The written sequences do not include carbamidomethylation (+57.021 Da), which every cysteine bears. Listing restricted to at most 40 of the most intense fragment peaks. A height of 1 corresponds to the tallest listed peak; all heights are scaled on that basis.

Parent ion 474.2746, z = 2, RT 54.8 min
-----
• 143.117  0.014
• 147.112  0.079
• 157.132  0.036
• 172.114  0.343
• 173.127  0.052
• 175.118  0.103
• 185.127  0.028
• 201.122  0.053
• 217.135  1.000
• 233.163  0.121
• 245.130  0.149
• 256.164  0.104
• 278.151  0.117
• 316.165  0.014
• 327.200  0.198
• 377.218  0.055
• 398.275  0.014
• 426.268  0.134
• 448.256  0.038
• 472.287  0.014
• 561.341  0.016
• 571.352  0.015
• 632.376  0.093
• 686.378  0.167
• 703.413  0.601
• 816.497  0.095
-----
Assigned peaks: {"y1+ +K": 147.112, "y2+ +M": 278.151, "y3+ +V": 377.218, "y4+ +A": 448.256, "y5+ +L": 561.341, "y6+ +A": 632.376, "y7+ +A": 703.413, "y8+ +I": 816.497, "b2+ +MI": 245.130, "b3+ +A": 316.165, "a2+": 217.135, "IA-CO internal": 157.132, "IA internal": 185.127, "IAA internal": 256.164, "AALA internal": 327.200}
Top candidate: MIAALAVMK - secure
Molecular formula: C42H78N10O10S2
Theoretical neutral mass: 946.5344 Da
Error: +0.3 ppm
Share of listed intensity explained: 72%
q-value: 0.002

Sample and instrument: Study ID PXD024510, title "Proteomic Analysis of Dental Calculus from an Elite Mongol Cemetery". The protease used was trypsin. For these measurements the instrument was Q Exactive.